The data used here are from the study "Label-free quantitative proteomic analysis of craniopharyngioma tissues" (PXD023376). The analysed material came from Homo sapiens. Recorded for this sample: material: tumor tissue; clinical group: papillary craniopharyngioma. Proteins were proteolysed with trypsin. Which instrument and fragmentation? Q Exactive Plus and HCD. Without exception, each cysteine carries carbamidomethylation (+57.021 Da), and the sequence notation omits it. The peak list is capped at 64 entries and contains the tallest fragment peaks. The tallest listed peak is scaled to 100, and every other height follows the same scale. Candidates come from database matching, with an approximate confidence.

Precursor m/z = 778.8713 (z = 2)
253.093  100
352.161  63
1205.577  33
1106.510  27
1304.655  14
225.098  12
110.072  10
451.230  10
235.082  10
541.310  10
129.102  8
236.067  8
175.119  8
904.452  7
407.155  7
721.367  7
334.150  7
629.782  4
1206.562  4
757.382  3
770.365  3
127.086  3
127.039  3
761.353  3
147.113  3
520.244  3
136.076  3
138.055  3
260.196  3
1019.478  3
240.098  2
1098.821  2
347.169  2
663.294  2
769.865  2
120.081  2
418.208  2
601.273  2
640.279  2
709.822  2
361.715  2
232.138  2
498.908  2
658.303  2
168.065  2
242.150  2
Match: DHVVSDFSEHGSLK [99%]
Mods: none
Elemental formula: C67H101N19O24
Calculated monoisotopic mass: 1555.7267 Da
Mass error: +0.9 ppm
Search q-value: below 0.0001
From protein: Delta-1-pyrroline-5-carboxylate synthase (ALDH18A1, P54886)
Position in protein: 768-781
Protein's organism: Homo sapiens
Neutral mass: 1555.728 Da
Fragment ions:
b2 253.093
b3 352.161
y11 1205.577
y10 1106.510
y12 1304.655
a2 225.098
Imm-H 110.072
b4 451.230
b2-18 235.082
y5 541.310
y1-18 129.102
y8 904.452
b3-18 334.150
y7 757.382
p-18^2 13C 770.365
y1 147.113
y2 260.196
y9 1019.478
p-18^2 769.865
Imm-F 120.081